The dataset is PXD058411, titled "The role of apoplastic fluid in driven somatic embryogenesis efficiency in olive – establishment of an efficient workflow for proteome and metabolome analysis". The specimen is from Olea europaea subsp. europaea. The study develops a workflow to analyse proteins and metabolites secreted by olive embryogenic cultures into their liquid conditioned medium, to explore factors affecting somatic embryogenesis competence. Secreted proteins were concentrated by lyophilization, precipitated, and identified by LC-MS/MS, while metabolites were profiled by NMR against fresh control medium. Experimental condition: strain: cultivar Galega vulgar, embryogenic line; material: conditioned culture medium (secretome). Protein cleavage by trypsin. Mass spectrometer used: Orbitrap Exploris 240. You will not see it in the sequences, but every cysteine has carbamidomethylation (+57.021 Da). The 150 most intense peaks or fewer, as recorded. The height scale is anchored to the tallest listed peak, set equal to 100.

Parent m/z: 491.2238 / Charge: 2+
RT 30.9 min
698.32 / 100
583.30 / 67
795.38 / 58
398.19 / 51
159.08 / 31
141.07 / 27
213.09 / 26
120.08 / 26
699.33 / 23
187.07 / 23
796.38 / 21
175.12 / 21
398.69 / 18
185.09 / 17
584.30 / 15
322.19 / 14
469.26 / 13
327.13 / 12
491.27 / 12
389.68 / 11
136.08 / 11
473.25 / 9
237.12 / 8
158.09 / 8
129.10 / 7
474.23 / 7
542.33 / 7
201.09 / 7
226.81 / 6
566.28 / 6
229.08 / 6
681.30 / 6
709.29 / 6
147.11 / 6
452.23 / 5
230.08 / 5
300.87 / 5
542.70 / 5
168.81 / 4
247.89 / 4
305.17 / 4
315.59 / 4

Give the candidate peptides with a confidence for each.
ADPDNFFR [confident]

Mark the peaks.
120.08  imm(F)
158.09  y1-NH3
159.08  a2
175.12  y1
185.09  internal-DP-CO
187.07  b2
213.09  internal-DP
230.08  internal-DN
305.17  y2-NH3
322.19  y2
327.13  internal-PDN
389.68  y6-NH3++
398.19  y6++
398.69  y6++ isotope
452.23  y3-NH3
469.26  y3
566.28  y4-NH3
583.30  y4
584.30  y4 isotope
681.30  y5-NH3
698.32  y5
699.33  y5 isotope
795.38  y6
796.38  y6 isotope

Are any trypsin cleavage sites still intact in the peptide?
None.

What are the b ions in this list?
b2.

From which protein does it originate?
Berberine bridge enzyme-like 8 (OLEA9_A058278, A0A8S0TRU7), residues 512 to 519.